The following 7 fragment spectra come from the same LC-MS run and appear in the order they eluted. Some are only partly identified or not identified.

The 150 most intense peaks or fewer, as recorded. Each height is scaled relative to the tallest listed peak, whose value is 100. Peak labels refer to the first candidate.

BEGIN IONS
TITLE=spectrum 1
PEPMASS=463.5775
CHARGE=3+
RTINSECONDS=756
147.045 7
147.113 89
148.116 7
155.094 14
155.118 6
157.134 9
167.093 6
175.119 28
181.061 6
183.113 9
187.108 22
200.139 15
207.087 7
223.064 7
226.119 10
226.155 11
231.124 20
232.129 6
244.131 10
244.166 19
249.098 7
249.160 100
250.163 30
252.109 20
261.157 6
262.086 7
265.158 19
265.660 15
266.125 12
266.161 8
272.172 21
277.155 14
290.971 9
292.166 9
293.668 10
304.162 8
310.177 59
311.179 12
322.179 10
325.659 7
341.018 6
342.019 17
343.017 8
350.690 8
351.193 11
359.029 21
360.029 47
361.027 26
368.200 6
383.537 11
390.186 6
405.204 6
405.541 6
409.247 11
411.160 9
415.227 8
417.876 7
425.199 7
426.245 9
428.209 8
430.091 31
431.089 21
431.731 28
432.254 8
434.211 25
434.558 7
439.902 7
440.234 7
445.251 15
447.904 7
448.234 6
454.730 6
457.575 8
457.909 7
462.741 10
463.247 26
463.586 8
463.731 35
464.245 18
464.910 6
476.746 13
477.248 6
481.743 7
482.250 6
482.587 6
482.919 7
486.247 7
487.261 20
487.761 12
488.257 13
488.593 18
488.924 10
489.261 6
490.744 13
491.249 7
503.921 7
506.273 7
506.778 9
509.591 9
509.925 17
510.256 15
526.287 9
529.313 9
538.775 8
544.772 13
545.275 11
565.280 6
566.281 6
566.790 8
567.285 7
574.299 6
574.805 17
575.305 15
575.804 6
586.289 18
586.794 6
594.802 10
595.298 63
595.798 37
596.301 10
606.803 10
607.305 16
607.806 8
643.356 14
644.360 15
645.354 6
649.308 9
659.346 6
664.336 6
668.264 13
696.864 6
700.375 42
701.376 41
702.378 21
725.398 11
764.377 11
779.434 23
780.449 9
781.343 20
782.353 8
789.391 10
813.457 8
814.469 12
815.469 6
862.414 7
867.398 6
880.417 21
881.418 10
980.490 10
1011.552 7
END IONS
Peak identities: y1 +K at 147.11, y2 +Y at 310.18, y3 +V at 409.25, y7 at 779.43, y8++ +H[Carbamidomethyl] at 487.26, y9++ +D at 544.77, y10++ +T at 595.30, y11++ +K at 659.35, y11+++ at 439.90, b2 +AK at 200.14, b8 at 867.40, b9 +I at 980.49, b9++ at 490.74, y2-H2O at 292.17, y10-H2O++ at 586.29, b2-NH3 at 183.11, b6-H2O at 649.31, b8-H2O++ at 425.20, b9-H2O++ at 481.74, precursor-H2O+++ at 457.58, internal TDH[Carbamidomethyl] at 411.16, y1 isotope at 148.12, y2 isotope at 311.18, y11+++ isotope at 440.23, precursor-H2O+++ isotope at 457.91, b9-H2O++ isotope at 482.25, y8++ isotope at 487.76, b9++ isotope at 491.25, y9++ isotope at 545.28, y10-H2O++ isotope at 586.79, y10++ isotope at 595.80, y10++ 2nd isotope at 596.30
Best hit: AKTDH[Carbamidomethyl]GAEIVYK
Match probability: 0.60
Lower-ranked matches: AKTDHGAE[Carbamidomethyl]IVYK (prob. 0.10)
Neutral mass: 1387.711 Da

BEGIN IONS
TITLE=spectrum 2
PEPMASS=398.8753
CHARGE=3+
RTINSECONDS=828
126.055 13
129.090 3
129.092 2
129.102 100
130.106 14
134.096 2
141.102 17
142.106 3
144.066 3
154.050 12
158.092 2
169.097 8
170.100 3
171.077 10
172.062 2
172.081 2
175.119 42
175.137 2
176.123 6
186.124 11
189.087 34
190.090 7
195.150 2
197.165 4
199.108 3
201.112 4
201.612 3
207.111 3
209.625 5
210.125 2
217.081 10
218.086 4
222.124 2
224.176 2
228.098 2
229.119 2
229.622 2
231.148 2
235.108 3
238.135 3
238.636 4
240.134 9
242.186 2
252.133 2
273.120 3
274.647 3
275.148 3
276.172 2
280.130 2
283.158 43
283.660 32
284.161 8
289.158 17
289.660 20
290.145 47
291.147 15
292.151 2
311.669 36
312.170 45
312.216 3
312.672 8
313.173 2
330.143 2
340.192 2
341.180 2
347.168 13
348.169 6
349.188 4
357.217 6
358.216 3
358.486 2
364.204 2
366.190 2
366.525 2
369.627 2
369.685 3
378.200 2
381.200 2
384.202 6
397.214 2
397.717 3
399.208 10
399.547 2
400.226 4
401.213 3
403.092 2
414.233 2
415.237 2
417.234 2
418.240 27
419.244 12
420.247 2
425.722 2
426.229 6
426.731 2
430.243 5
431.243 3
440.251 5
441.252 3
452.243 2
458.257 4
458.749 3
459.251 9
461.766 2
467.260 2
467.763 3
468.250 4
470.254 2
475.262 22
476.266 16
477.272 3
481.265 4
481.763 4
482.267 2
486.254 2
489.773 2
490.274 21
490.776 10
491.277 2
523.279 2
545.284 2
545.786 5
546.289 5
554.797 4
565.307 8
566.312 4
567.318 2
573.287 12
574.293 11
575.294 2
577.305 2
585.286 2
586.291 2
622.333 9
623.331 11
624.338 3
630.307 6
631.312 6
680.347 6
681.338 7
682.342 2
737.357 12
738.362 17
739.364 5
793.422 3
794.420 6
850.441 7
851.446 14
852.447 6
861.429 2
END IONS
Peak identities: y1 +R at 175.12, y2 +D at 290.15, y3 +K at 418.24, y3++ at 209.63, y4 +F at 565.31, y4++ at 283.16, y5 +D[Carbamidomethyl] at 737.36, y6 +L at 850.44, y6++ at 425.72, y7++ +K at 489.77, b2 +SE at 217.08, b4 +KL at 458.26, b5 +D[Carbamidomethyl] at 630.31, y1-NH3 at 158.09, y2-NH3 at 273.12, y3-NH3 at 401.21, y3-NH3++ at 201.11, y4-NH3++ at 274.65, y8-H2O++ at 545.28, y8-NH3++ at 545.79, b4-H2O at 440.25, a2 at 189.09, internal KLD[Carbamidomethyl] at 414.23, y1 isotope at 176.12, a2 isotope at 190.09, y3++ isotope at 210.13, b2 isotope at 218.09, y4++ isotope at 283.66, y4++ 2nd isotope at 284.16, y2 isotope at 291.15, y2 2nd isotope at 292.15, y3 isotope at 419.24, y3 2nd isotope at 420.25, b4-H2O isotope at 441.25, y8-NH3++ isotope at 546.29, y4 isotope at 566.31, y4 2nd isotope at 567.32
Best hit: SEKLD[Carbamidomethyl]FKDR
Match probability: 0.50
Lower-ranked matches: SEKLDFK[Carbamidomethyl]DR (prob. 0.10); SEKLDFKD[Carbamidomethyl]R (prob. 0.10)
Neutral mass: 1193.604 Da

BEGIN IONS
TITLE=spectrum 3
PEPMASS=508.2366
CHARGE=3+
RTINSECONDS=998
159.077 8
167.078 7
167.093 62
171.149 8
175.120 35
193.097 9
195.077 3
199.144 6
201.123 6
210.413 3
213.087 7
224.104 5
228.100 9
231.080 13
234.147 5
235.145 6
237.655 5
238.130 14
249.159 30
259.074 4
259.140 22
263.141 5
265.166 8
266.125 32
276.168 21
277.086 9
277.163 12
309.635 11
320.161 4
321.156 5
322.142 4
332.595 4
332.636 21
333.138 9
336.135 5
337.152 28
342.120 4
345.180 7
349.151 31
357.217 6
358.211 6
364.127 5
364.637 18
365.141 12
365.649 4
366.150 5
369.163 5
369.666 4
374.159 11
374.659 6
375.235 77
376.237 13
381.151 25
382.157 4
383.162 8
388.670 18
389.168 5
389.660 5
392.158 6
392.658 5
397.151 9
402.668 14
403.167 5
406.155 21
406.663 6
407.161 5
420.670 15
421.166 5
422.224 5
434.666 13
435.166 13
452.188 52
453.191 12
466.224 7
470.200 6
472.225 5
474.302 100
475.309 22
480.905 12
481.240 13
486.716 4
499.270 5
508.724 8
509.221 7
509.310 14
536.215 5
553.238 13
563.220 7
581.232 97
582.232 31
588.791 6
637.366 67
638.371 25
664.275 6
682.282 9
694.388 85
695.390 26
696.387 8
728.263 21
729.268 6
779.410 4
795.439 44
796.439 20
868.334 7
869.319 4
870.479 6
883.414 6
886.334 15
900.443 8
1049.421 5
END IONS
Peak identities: y1 +R at 175.12, y2 +T at 276.17, y3 +V at 375.24, y4 +V at 474.30, y4++ at 237.66, y5 +Y at 637.37, y6 +G at 694.39, y7 +T at 795.44, b2 +H[Carbamidomethyl]A at 266.13, b3 +D at 381.15, b4 +A at 452.19, b5 +E at 581.23, b6 +M[Oxidation] at 728.26, b6++ at 364.64, b8 +TG at 886.33, y2-NH3 at 259.14, y3-NH3 at 358.21, b5-H2O at 563.22, b7-H2O++ at 406.16, b8-H2O++ at 434.67, a1 at 167.09, a2 at 238.13, a5 at 553.24, internal TG at 159.08, internal VV-CO at 171.15, internal VV at 199.14, internal VT at 201.12, internal YV-CO at 235.15, internal EM[Oxidation]-H2O at 259.07, internal YV at 263.14, internal EM[Oxidation] at 277.09, internal GYV at 320.16, internal TGY at 322.14, b6++ isotope at 365.14, y3 isotope at 376.24, b3 isotope at 382.16, b8-H2O++ isotope at 435.17, b4 isotope at 453.19, y4 isotope at 475.31, b5 isotope at 582.23, y5 isotope at 638.37, y6 isotope at 695.39, b6 isotope at 729.27, y7 isotope at 796.44
Best hit: H[Carbamidomethyl]ADAEM[Oxidation]TGYVVTR
Match probability: 0.50
Lower-ranked matches: [Carbamidomethyl]-HADAEM[Oxidation]TGYVVTR (prob. 0.20)
Neutral mass: 1521.688 Da

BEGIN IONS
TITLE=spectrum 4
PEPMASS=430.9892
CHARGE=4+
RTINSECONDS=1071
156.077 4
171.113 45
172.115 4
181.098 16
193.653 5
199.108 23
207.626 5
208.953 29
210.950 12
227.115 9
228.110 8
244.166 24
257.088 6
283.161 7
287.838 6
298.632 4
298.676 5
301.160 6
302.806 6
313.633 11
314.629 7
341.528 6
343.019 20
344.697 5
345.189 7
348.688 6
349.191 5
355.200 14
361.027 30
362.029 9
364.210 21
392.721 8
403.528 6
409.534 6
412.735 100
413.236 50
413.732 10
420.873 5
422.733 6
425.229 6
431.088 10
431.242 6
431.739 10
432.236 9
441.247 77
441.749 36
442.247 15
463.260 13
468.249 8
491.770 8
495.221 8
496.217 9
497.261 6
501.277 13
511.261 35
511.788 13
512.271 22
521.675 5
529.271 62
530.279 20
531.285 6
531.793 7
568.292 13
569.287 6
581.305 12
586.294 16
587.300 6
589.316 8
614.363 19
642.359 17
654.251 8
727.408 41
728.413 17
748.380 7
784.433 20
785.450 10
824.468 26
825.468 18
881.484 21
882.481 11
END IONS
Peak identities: y2 +PK at 244.17, y6 at 784.43, y6++ at 392.72, y7 +P at 881.48, y7++ at 441.25, y8++ +T at 491.77, b3 +SRT at 345.19, b5 +PS at 529.27, b6 +L at 642.36, b2-NH3 at 227.12, b5-H2O at 511.26, a5 at 501.28, a6 at 614.36, y7++ isotope at 441.75, y7++ 2nd isotope at 442.25, b5 isotope at 530.28, b5 2nd isotope at 531.29, y7 isotope at 882.48
Best hit: SRTPSLPTPPTRE[Carbamidomethyl]PK
Match probability: 0.40
Lower-ranked matches: n/a
Neutral mass: 1719.928 Da

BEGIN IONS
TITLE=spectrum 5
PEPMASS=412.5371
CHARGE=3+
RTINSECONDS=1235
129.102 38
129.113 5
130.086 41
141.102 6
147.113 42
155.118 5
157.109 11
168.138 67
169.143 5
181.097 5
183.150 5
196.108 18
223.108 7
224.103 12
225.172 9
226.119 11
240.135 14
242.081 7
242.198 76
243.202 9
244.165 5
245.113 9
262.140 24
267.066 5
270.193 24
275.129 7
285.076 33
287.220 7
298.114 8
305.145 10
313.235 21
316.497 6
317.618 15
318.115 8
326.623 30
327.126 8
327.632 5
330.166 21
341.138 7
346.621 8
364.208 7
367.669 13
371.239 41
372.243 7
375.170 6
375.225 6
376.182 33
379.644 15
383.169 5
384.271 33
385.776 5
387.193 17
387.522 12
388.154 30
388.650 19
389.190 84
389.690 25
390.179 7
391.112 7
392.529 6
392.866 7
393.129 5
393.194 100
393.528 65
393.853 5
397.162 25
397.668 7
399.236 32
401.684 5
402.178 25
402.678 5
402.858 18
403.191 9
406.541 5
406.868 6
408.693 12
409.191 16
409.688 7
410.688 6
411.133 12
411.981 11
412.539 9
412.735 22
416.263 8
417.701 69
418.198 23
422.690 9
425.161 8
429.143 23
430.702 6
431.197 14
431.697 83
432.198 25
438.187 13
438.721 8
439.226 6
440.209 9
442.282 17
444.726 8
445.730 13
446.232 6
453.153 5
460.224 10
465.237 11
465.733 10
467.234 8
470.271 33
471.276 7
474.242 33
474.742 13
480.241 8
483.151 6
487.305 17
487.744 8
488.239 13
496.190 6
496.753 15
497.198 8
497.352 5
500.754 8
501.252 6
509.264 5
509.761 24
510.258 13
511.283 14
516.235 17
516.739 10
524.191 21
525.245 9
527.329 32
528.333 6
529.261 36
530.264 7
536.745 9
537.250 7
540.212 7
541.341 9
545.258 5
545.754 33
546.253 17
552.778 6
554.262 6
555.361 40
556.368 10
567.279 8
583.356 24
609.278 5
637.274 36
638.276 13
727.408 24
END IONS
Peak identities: none made
Best hit: not identified
Neutral mass: 1234.589 Da

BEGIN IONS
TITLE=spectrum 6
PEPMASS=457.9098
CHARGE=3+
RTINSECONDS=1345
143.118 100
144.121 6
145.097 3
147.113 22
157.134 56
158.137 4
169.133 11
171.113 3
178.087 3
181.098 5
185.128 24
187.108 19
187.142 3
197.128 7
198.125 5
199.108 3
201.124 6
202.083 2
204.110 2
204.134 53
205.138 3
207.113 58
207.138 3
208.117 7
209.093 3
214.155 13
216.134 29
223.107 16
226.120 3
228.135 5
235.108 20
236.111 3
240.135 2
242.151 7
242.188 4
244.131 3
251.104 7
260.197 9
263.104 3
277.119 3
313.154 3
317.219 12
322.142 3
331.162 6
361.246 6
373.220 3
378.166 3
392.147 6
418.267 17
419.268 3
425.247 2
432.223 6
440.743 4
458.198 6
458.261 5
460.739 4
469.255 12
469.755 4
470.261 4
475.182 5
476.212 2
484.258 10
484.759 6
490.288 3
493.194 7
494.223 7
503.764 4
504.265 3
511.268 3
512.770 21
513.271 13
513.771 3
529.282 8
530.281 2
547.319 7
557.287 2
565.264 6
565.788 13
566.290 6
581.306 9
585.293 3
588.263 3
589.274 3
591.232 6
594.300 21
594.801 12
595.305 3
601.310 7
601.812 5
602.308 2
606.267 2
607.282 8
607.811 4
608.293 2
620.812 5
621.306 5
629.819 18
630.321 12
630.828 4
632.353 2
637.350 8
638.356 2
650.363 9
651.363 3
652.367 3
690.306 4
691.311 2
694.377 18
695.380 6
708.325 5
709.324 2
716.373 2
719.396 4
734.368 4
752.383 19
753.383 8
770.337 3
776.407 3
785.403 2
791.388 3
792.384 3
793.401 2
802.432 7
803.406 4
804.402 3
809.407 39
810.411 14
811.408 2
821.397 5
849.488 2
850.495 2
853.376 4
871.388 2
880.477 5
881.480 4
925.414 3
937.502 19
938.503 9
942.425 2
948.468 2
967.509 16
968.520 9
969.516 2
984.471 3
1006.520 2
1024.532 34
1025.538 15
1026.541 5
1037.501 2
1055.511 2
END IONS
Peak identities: y1 +K[Carbamidomethyl] at 204.13, y2 +L at 317.22, y3 +T at 418.27, y5 +FE at 694.38, y6 +D at 809.41, y7 +K at 937.50, y7++ at 469.26, y8 +S at 1024.53, y8++ at 512.77, y9++ +Y at 594.30, y10++ +A at 629.82, b2 +IA at 185.13, b9 at 1055.51, y1-NH3 at 187.11, y3-NH3++ at 201.12, y6-H2O at 791.39, y7-NH3++ at 460.74, y8-H2O at 1006.52, y8-H2O++ at 503.76, y9-H2O++ at 585.29, y10-H2O++ at 620.81, y10-NH3++ at 621.31, b6-NH3++ at 331.16, b9-H2O at 1037.50, a2 at 157.13, internal SK-H2O at 198.13, internal AY-CO at 207.11, internal SK at 216.13, internal YS-CO at 223.11, internal AY at 235.11, internal KD at 244.13, internal YS at 251.10, internal DF at 263.10, internal FE at 277.12, internal AYS at 322.14, internal FET at 378.17, internal DFE at 392.15, internal DFET at 493.19, internal YSKD at 494.22, a2 isotope at 158.14, y1 isotope at 205.14, internal AY-CO isotope at 208.12, internal AY isotope at 236.11, y3 isotope at 419.27, y7++ isotope at 469.76, y7++ 2nd isotope at 470.26, y8-H2O++ isotope at 504.27, y8++ isotope at 513.27, y8++ 2nd isotope at 513.77, y9++ isotope at 594.80, y9++ 2nd isotope at 595.31, y10++ isotope at 630.32, y10++ 2nd isotope at 630.83, y5 isotope at 695.38, y6-H2O isotope at 792.38, y6 isotope at 810.41, y6 2nd isotope at 811.41, y7 isotope at 938.50, y8 isotope at 1025.54, y8 2nd isotope at 1026.54
Best hit: IAYSKDFETLK[Carbamidomethyl]
Match probability: 0.45
Lower-ranked matches: IAYSKDFE[Carbamidomethyl]TLK (prob. 0.20); IAYSKD[Carbamidomethyl]FETLK (prob. 0.10); IAYSK[Carbamidomethyl]DFETLK (prob. 0.10)
Neutral mass: 1370.708 Da

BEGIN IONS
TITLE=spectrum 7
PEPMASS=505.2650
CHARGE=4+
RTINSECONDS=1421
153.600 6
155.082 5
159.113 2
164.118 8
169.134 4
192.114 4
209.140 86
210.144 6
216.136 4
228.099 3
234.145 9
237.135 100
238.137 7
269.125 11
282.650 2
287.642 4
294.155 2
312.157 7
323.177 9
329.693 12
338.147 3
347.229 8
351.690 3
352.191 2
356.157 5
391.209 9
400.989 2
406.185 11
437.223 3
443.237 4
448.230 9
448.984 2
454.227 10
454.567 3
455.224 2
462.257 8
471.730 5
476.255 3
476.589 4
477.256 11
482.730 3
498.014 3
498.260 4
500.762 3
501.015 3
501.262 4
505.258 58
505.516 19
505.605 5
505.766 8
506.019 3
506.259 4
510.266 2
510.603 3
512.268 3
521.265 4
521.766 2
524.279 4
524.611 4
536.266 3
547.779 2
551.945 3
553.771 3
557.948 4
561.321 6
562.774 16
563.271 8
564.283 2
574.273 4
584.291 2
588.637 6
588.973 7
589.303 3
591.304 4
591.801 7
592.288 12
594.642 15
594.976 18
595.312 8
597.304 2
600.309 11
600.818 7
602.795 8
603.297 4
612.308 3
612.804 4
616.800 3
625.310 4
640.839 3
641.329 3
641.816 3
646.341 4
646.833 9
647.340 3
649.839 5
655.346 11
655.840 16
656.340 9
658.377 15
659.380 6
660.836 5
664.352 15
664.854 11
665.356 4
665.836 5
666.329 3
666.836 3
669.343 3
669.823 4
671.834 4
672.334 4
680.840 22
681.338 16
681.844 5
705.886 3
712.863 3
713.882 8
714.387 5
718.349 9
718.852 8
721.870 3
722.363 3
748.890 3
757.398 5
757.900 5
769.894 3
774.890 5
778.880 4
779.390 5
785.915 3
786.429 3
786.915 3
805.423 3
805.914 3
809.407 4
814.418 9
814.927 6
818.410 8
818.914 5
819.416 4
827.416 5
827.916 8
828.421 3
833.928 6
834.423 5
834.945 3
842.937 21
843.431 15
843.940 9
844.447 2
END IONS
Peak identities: none made
Best hit: unknown
Neutral mass: 2017.031 Da

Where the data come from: The sample was prepared from Homo sapiens. Sample conditions: treatment: SAPK4 (MAPK13) kinase. Digest: trypsin. Instrument: Orbitrap Exploris 480; fragmentation: HCD.